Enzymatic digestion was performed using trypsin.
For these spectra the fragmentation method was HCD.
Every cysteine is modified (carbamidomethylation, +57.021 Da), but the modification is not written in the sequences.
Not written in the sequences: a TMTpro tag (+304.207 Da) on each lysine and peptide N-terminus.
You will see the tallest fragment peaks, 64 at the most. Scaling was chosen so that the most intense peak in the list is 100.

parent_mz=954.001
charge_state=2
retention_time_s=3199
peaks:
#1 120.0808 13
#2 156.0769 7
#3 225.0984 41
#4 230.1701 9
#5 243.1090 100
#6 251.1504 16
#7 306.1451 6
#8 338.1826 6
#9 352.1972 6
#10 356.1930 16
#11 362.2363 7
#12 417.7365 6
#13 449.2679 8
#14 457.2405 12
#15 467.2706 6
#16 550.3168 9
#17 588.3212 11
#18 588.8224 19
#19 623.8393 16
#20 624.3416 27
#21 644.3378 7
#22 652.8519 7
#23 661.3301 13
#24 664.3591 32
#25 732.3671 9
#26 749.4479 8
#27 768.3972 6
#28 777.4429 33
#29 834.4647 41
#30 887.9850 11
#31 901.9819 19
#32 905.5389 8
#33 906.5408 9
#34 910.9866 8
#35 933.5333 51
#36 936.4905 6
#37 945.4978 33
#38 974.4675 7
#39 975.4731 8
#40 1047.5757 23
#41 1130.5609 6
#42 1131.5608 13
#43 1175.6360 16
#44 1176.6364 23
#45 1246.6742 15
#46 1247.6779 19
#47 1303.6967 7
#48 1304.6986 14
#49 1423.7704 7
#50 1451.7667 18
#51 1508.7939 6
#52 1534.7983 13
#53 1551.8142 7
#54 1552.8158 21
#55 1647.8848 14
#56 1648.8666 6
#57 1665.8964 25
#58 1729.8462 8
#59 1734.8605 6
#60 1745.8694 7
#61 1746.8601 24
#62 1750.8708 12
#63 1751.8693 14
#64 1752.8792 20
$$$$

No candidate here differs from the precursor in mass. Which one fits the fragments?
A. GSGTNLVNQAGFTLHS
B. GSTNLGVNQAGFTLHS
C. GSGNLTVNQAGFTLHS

B
The b and y ions that match come to 15 for A, 19 for B and 16 for C.

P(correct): 99%
Assignments:
immonium F	120.08
y2-H2O	225.10
y2	243.11
int. LH	251.15
int. GFT	306.15
y3-H2O	338.18
int. TLH	352.20
y3	356.19
b1	362.24
b2	449.27
y4	457.24
b3	550.32
y6	661.33
b4	664.36
y7	732.37
a5	749.45
b5	777.44
b6	834.46
a7	905.54
a7 M+1	906.54
b7	933.53
y9	974.47
y9 M+1	975.47
b8	1047.58
y11	1130.56
b9	1175.64
b9 M+1	1176.64
b10	1246.67
b10 M+1	1247.68
b11	1303.70
b13	1551.81